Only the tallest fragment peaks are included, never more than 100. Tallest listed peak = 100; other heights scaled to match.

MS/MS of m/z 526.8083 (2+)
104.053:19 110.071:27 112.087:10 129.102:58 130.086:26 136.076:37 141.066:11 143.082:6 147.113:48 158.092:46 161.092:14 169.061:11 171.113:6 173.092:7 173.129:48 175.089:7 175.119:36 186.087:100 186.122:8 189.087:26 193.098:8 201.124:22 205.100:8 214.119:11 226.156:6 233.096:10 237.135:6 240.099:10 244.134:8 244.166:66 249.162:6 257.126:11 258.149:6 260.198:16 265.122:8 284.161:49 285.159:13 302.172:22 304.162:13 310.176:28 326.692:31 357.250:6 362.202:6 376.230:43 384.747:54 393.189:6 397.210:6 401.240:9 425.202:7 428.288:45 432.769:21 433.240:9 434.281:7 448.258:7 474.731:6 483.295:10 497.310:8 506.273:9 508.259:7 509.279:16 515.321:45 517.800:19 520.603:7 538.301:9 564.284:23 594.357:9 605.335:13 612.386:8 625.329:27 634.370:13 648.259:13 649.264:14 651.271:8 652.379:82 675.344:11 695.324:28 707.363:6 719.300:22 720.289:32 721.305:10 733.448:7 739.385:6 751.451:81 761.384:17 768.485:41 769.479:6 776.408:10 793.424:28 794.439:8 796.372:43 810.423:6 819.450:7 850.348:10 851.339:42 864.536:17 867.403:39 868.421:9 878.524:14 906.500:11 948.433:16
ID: STIVHSPAIK (0.99)
Monoisotopic mass: 1051.6026 Da | Precursor error: -0.5 ppm | Species: Cellulophaga lytica | Precursor neutral mass: 1051.602 Da | Stretches of unproven order: P7-A8
Matched peaks: 652.379 y(6); 751.451 y(7); 129.102 y(1)-H2O; 284.161 b(3)-H2O; 147.113 y(1); 515.321 y(5); 428.288 y(4); 376.230 y(7)^2+; 326.692 y(6)^2+; 793.424 b(8); 110.071 immonium H; 625.329 b(6); 130.086 y(1)-NH3; 189.087 b(2); 302.172 b(3); 432.769 y(8)^2+; 517.800 p-H2O^2+; 864.536 y(8); 260.198 y(2); 161.092 a(2); 304.162 b(6)-H2O^2+; 634.370 y(6)-H2O; 906.500 b(9); 483.295 y(9)^2+; 401.240 b(4); 538.301 b(5); 497.310 y(5)-H2O; 733.448 y(7)-H2O; 249.162 y(5)-H2O^2+; 393.189 int(HSPA); 397.210 b(8)^2+

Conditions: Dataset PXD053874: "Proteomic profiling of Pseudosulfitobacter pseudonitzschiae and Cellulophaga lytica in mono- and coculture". Species in the dataset: Cellulophaga lytica and Pseudosulfitobacter pseudonitzschiae. Conditions of this sample: material: cells from agar colonies; medium: RMAR agar (1.2% agar). The protease used was trypsin. Fragmentation: HCD; instrument: Orbitrap Exploris 480.